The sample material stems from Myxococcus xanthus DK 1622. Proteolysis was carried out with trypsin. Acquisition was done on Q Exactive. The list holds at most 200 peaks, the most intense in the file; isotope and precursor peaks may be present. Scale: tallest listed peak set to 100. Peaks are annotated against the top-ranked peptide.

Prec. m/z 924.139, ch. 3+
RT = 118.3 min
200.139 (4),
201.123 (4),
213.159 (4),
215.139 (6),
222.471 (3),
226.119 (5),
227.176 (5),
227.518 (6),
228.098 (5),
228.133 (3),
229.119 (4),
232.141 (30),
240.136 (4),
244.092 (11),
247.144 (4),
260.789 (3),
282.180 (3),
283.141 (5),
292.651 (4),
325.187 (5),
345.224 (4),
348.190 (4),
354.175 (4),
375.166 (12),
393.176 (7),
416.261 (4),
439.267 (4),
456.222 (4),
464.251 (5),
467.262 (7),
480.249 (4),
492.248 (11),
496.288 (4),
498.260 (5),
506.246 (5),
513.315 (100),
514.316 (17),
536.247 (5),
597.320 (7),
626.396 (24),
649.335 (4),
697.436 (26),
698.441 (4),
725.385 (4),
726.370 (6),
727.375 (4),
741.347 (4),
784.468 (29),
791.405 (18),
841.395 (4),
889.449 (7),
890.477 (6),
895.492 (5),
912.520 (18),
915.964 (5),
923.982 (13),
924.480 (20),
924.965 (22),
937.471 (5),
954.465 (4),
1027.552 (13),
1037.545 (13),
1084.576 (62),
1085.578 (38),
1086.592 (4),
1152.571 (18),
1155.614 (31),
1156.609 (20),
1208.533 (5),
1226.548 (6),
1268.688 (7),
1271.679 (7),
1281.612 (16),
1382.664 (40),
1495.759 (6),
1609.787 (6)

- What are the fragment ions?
  513.32 = y5+, 1084.58 = y11+, 1085.58 = y11+ isotope, 1155.61 = y12+, 232.14 = y2+, 784.47 = y8+, 697.44 = y7+, 626.40 = y6+, 1156.61 = y12+ isotope, 912.52 = y9+, 514.32 = y5+ isotope, 1027.55 = y10+, 375.17 = b4-H2O+, 244.09 = int. QD, 492.25 = b5+, 1268.69 = y13+, 393.18 = b4+, 1226.55 = b11+, 227.18 = int. LL, 228.10 = b3-H2O+, 1208.53 = b11-H2O+, 464.25 = a5+, 895.49 = y9-NH3+, 698.44 = y7+ isotope, 416.26 = y4+, 348.19 = int. TFV, 345.22 = y3+, 496.29 = y5-NH3+, 247.14 = int. FV, 282.18 = int. ALP

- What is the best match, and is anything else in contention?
  GSTFVAQDFSWYLLAGDQSALPAIGR
P(correct): 90%
Probably co-isolated: APANLTEDFVAALTEMR [z=2] - 240.14 = b3+, 354.18 = b4+, 467.26 = b5+, 536.25 = y4+, 649.34 = y5+, 791.41 = y7+, 890.48 = y8+, 1037.55 = y9+, 1152.57 = y10+, 1281.61 = y11+, 1382.66 = y12+, 1609.79 = y14+